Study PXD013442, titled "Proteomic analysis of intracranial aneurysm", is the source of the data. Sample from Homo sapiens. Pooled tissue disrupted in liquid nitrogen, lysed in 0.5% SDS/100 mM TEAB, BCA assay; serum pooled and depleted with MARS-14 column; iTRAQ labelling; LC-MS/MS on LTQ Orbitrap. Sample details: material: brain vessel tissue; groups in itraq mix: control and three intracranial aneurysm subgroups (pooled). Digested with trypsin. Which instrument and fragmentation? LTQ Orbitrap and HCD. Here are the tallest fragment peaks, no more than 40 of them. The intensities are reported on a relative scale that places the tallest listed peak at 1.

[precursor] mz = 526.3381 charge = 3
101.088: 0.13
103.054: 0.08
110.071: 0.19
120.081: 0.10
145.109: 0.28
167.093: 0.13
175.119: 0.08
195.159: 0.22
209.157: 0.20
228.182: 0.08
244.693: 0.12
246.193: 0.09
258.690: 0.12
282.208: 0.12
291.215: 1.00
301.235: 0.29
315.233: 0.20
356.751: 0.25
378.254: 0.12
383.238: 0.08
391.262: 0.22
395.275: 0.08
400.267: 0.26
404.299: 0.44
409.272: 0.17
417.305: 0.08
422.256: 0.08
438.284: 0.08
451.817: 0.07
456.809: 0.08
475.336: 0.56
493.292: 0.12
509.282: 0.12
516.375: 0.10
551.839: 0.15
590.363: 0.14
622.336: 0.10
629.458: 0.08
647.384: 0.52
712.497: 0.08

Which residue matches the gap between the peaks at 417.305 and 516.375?
Gap of 99.070 observed, consistent with residue mass 99.068 for valine (V).

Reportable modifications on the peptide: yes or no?
Yes, an iTRAQ 4-plex tag on the N-terminus, an iTRAQ 4-plex tag on K1 and an iTRAQ 4-plex tag on K11.

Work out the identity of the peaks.
291.215 y1 +K[iTRAQ4plex]
404.299 y2 +I
475.336 y3 +A
590.363 y4 +D
647.384 y5 +G
417.305 b1 +[iTRAQ4plex]-K[iTRAQ4plex]
209.157 b1^2
516.375 b2 +V
258.690 b2^2
629.458 b3 +L
315.233 b3^2
409.272 b5^2 +TS
551.839 b8^2 +LGD
712.497 b4-H2O
356.751 b4-H2O^2
400.267 b5-H2O^2
456.809 b6-H2O^2
145.109 cleaved tag

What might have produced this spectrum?
[iTRAQ4plex]-K[iTRAQ4plex]VLTSLGDAIK[iTRAQ4plex]
Reliability: 0.99

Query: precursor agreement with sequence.
The theoretical value, m/z 526.3381, yields a relative error of 0.0 ppm.